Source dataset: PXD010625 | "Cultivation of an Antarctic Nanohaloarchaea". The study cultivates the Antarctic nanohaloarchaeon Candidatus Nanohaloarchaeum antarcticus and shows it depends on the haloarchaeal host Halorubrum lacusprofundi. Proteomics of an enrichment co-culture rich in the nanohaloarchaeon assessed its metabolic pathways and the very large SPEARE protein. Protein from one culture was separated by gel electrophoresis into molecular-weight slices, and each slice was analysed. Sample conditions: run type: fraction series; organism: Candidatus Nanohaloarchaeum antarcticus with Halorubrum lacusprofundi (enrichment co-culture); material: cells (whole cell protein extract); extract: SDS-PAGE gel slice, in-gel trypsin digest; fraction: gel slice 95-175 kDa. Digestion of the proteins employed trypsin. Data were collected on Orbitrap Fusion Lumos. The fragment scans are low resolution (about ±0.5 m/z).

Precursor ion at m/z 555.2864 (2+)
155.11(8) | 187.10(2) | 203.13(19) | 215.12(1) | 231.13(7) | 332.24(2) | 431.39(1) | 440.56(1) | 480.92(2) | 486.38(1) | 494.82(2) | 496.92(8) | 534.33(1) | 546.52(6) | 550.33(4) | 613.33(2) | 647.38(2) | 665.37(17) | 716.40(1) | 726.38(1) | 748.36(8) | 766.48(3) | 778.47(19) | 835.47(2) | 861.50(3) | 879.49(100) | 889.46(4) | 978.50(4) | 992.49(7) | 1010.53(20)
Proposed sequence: VMTLDRFDL 99%
Chemical formula: C49H80N12O15S
Calculated monoisotopic mass: 1108.5587 Da
Mass error: -0.4 ppm
Observed mass: 1108.558 Da
Fragment annotation:
155.11(8) = n/a | 187.10(2) = n/a | 203.13(19) = a_2+ | 215.12(1) = n/a | 231.13(7) = b_2+ | 332.24(2) = b_3+ | 431.39(1) = n/a | 440.56(1) = n/a | 480.92(2) = n/a | 486.38(1) = n/a | 494.82(2) = n/a | 496.92(8) = y_8-H2O++ | 534.33(1) = n/a | 546.52(6) = precursor-H2O++ | 550.33(4) = y_4+ | 613.33(2) = n/a | 647.38(2) = y_5-H2O+ | 665.37(17) = y_5+ | 716.40(1) = b_6+ | 726.38(1) = n/a | 748.36(8) = n/a | 766.48(3) = n/a | 778.47(19) = y_6+ | 835.47(2) = a_7+ | 861.50(3) = y_7-H2O+ | 879.49(100) = y_7+ | 889.46(4) = n/a | 978.50(4) = b_8+ | 992.49(7) = y_8-H2O+ | 1010.53(20) = y_8+